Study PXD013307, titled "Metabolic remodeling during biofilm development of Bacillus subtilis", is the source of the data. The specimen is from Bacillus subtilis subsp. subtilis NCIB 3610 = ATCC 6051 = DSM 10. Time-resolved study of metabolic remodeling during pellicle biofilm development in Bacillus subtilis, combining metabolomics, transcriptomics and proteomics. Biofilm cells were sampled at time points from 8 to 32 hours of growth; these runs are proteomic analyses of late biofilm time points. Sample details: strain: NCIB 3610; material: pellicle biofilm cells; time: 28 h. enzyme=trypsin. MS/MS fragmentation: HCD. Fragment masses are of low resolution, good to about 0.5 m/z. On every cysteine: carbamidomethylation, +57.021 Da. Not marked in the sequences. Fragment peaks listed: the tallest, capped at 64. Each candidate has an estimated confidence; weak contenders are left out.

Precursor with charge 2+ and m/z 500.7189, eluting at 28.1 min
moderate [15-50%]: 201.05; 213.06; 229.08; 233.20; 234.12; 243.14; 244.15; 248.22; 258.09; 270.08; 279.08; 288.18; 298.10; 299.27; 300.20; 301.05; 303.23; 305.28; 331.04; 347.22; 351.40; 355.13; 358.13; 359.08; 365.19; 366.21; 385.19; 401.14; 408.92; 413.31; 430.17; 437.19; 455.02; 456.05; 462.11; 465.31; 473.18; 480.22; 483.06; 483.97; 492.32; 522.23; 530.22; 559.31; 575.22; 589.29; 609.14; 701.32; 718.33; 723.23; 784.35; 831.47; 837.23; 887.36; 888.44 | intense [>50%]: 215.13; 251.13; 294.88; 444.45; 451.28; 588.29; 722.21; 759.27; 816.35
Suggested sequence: YDIEDMSK, secure, 99%
Calculated mass: 999.4219 Da
Precursor error: +1.3 ppm
Share of listed intensity explained: 20%
Bonds covered: 6 of 7
Taxon: Bacillus subtilis
Precursor neutral mass: 999.423 Da
Stretches of unproven order: S7-K8
Assignments:
234.12  y2
251.13  a2
279.08  b2
305.28  y5^2
365.19  y3
480.22  y4
609.14  y5
722.21  y6
723.23  y6+i
837.23  y7